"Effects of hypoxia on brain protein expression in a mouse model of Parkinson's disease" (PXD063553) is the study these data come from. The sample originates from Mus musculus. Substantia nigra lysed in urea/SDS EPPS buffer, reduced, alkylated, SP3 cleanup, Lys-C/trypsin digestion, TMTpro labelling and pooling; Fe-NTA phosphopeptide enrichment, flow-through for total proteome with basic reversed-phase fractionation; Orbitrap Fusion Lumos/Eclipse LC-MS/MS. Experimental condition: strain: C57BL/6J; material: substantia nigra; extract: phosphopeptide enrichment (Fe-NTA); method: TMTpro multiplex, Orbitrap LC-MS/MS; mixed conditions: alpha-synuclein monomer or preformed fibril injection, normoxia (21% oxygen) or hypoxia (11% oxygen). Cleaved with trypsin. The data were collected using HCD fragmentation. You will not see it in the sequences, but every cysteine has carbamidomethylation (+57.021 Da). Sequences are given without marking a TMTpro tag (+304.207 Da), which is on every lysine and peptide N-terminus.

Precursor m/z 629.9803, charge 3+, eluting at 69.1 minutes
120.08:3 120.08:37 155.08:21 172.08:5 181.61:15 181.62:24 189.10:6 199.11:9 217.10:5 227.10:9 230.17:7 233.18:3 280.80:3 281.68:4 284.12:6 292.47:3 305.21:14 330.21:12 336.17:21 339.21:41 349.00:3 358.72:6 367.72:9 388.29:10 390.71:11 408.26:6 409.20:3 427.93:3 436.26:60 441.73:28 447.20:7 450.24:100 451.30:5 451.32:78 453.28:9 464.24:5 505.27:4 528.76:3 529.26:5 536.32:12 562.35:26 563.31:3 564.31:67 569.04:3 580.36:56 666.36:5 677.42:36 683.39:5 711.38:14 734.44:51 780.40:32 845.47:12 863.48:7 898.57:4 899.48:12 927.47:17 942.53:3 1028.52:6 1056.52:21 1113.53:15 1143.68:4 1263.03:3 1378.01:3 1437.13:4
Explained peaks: 120.08: F immonium, 155.08: internal GP, 199.11: internal PE-28, 227.10: internal PE, 281.68: y2-18(2+), 284.12: internal EGP, 305.21: cleaved tag, 330.21: y3-18(2+), 339.21: y3(2+), 358.72: y4-18(2+), 367.72: y4(2+), 408.26: a1, 436.26: b1, 451.32: y1, 536.32: a2, 562.35: y2-18, 564.31: b2, 580.36: y2, 677.42: y3, 683.39: a3, 711.38: b3, 734.44: y4, 780.40: b4-98, 845.47: y5-18, 863.48: y5, 927.47: b5-98, 1056.52: b6-98, 1113.53: b7-98
Proposed peptide: MQFS[Phospho]FEGPEK
Est. probability: 99%
Calculated monoisotopic mass: 1886.9135 Da
Mass error: +3.0 ppm
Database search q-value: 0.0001
Protein: IQ motif and SEC7 domain-containing protein 1 (Iqsec1, Q8R0S2)
Location: 176-185
Neutral mass: 1886.919 Da
Residues the ladder does not order: S4-F5